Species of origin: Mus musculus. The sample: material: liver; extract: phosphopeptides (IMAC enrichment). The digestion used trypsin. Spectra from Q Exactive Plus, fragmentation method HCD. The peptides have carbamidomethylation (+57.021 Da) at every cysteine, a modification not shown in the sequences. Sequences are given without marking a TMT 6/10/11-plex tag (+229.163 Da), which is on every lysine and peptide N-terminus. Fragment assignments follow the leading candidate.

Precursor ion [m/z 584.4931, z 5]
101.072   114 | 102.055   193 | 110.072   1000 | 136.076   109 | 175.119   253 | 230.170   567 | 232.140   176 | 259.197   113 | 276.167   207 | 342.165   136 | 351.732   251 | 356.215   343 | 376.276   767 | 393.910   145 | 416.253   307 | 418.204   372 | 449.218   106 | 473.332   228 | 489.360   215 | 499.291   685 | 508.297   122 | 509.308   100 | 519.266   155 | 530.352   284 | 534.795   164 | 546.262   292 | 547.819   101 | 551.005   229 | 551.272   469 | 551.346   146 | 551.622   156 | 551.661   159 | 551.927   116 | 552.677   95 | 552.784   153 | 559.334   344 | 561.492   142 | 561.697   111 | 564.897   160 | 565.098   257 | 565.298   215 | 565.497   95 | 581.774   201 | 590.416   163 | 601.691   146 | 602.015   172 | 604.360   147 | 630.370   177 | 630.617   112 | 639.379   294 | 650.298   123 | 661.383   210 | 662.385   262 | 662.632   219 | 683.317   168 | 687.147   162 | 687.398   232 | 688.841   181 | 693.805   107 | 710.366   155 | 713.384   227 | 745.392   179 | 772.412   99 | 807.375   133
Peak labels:
Q immonium 101.072
E immonium 102.055
H immonium 110.072
y1 175.119
cleaved tag 230.170
y2 232.140
y6²⁺ 342.165
b2²⁺ 351.732
b3²⁺ 416.253
y4 418.204
b5-H3PO4²⁺ 499.291
y5 546.262
b6-H3PO4²⁺ 547.819
precursor-H3PO4⁵⁺ 564.897
precursor-H3PO4⁵⁺ M+1 565.098
precursor-H3PO4⁵⁺ M+2 565.298
precursor-H3PO4⁵⁺ M+3 565.497
y10²⁺ 581.774
b7-H3PO4²⁺ 604.360
y11²⁺ 650.298
b8-H3PO4²⁺ 661.383
y6 683.317
y12²⁺ 693.805
b8²⁺ 710.366
y14²⁺ 807.375
Top candidate: KDEPS(ph)PLNLSHHNLDHQGEGR
Posterior probability: 99%
Formula: C115[13C]8H195N36[15N]2O42P
Monoisotopic mass: 2917.4238 Da
Cleavages seen: 12 of 20
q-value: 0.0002
Organism: Mus musculus